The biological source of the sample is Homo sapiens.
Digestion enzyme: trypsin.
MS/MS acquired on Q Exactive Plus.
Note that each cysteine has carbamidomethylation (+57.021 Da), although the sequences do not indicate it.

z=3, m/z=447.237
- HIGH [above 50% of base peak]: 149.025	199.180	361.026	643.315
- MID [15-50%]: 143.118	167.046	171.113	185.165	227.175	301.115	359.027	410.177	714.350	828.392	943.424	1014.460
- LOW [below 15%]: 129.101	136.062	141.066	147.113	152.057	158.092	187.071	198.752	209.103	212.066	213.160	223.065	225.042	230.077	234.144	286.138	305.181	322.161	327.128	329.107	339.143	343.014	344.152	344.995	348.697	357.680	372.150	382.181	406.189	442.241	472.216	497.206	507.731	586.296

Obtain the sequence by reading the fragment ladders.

In neutral form, the 3+ precursor at m/z 447.237 has a mass of 1338.689 Da.

y ions, from the C-terminus, starting at water plus a proton (19.018):
y1 147.113: +128.095 = K
y2 234.144: +87.031 = S
y3 305.181: +71.037 = A
y4 442.241: +137.060 = H
y6 586.296: +144.055 = a mass that would fit G + S
y7 643.315: +57.019 = G
y8 714.350: +71.035 = A
y9 828.392: +114.042 = N
y10 943.424: +115.032 = D
y11 1014.460: +71.036 = A
Final y -> MH+: 325.24 = unidentified residues

That gives (325.24 Da)ADNAG(144.055 Da)HASK; these steps do not settle the rest.

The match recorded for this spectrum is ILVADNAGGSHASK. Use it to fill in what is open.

ILV accounts for the 325.24 gap (calc. 325.237).
GS accounts for the 144.055 gap (calc. 144.053).
Total: 1338.689 Da calculated, 1338.689 Da from the precursor.

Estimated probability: 99%
Assigned peaks:
129.10	y1-H2O+
143.12	internal VA-CO
147.11	y1+
171.11	internal VA
185.17	internal LV-CO
187.07	internal AD
199.18	a2+
209.10	internal HA
213.16	internal LV
227.18	b2+
230.08	internal DN
234.14	y2+
286.14	internal VAD
301.12	internal ADN
305.18	y3+
322.16	y7++
339.14	internal GGSH
357.68	y8++
372.15	internal ADNA
406.19	y9-NH3++
442.24	y4+
472.22	y10++
507.73	y11++
586.30	y6+
643.32	y7+
714.35	y8+
828.39	y9+
943.42	y10+
1014.46	y11+